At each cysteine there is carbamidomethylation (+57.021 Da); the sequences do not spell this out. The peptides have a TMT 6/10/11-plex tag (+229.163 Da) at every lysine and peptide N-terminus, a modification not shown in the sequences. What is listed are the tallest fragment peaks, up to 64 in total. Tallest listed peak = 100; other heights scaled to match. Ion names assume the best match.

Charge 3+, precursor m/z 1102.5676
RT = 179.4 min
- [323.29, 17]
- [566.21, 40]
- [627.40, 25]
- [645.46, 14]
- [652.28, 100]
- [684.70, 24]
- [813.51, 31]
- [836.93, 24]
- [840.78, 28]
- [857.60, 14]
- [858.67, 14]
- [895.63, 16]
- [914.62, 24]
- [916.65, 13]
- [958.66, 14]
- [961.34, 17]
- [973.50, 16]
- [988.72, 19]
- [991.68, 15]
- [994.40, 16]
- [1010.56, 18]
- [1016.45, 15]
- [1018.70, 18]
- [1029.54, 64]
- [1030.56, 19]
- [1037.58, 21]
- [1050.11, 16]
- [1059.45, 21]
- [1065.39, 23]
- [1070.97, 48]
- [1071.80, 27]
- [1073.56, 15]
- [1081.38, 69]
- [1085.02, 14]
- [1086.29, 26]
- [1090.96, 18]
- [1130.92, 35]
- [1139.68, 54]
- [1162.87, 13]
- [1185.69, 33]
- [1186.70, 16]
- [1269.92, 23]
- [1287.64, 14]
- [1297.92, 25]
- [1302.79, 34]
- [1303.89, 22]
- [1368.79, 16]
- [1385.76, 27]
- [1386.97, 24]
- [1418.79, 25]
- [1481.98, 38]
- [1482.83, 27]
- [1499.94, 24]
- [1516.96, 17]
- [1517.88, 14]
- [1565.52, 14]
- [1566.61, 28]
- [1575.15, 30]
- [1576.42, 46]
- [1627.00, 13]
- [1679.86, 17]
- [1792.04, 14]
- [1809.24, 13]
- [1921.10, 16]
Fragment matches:
m/z 645.46: y3 +KIR
m/z 323.29: y3^2
m/z 857.60: y5 +PD
m/z 1130.92: y7 +LC
m/z 566.21: y7^2
m/z 1302.79: y9 +GD
m/z 652.28: y9^2
m/z 1516.96: y11 +VD
m/z 1679.86: y12 +Y
m/z 840.78: y12^2
m/z 1921.10: y14 +LQ
m/z 961.34: y14^2
m/z 1010.56: y15^2 +V
m/z 627.40: b4
m/z 813.51: b5 +W
m/z 914.62: b6 +T
m/z 1029.54: b7 +D
m/z 1185.69: b9 +GV
m/z 1385.76: b11 +TV
m/z 1627.00: b13 +LQ
m/z 1566.61: b24^2
m/z 1499.94: y11-17
m/z 1368.79: b11-17
m/z 895.63: b14^2 or y13-18^2
m/z 1030.56: b7+i
m/z 1186.70: b9+i
m/z 1303.89: y9+i
m/z 1517.88: y11+i
Top hit: DGPQWTDGVTVLQYVDGDLCPDKIR
ID confidence: firm, 99%
Mods: only the fixed ones
Theoretical neutral mass: 3304.6804 Da
Precursor error: +0.2 ppm
Share of listed intensity explained: 47%
Bonds covered: 14 of 24
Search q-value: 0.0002
From protein: Cation-independent mannose-6-phosphate receptor (Igf2r, Q07113)
Protein positions: 1435-1459
Species: Mus musculus

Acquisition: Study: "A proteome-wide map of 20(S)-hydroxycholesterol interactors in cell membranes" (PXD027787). Organism(s): Mus musculus. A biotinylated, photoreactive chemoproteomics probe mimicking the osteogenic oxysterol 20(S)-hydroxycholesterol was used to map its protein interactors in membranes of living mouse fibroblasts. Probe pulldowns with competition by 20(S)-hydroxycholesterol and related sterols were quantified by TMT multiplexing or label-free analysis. Experimental condition: strain: NIH3T3; material: cell lysate; extract: biotinylated 20(S)-hydroxycholesterol probe pulldown; method: TMT10plex labelling, real-time search. Digested with trypsin. Note that fragmentation was by CID. Fragment m/z values are accurate only to about 0.5.